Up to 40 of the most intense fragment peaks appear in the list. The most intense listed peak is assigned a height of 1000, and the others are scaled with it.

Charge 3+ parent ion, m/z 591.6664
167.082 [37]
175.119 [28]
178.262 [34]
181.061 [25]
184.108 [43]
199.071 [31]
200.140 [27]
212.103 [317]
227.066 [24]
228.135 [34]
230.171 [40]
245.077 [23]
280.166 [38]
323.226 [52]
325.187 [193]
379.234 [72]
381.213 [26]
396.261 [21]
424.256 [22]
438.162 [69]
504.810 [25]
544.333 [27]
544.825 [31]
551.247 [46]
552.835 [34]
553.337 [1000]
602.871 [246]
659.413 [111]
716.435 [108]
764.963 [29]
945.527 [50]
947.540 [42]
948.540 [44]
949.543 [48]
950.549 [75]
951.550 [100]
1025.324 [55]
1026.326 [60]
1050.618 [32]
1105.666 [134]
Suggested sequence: EDPNLVPSISNK[+304.2071]R
Match probability: 0.99
Formula: C70[13C]7H130N20[15N]2O25
Theoretical neutral mass: 1771.9753 Da
Precursor mass error: +1.2 ppm
Explained intensity: 73%
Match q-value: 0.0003
Precursor neutral mass: 1771.977 Da
Peak annotations: 175.119 -> y1; 184.108 -> internal PN-CO; 200.140 -> internal NL-CO; 212.103 -> internal PN; 227.066 -> b2-H2O; 228.135 -> internal NL; 245.077 -> b2; 325.187 -> internal PNL; 424.256 -> internal PNLV; 438.162 -> b4-H2O; 504.810 -> y6++; 544.333 -> y7-H2O++; 544.825 -> y7-NH3++; 551.247 -> b5-H2O; 553.337 -> y7++; 602.871 -> y8++; 659.413 -> y9++; 716.435 -> y10++; 764.963 -> y11++; 1105.666 -> y7

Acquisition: The sample under study is from Mus musculus. Sample details: material: heart. Peptides were generated by digestion with trypsin. Acquisition: HCD on Orbitrap Fusion Lumos.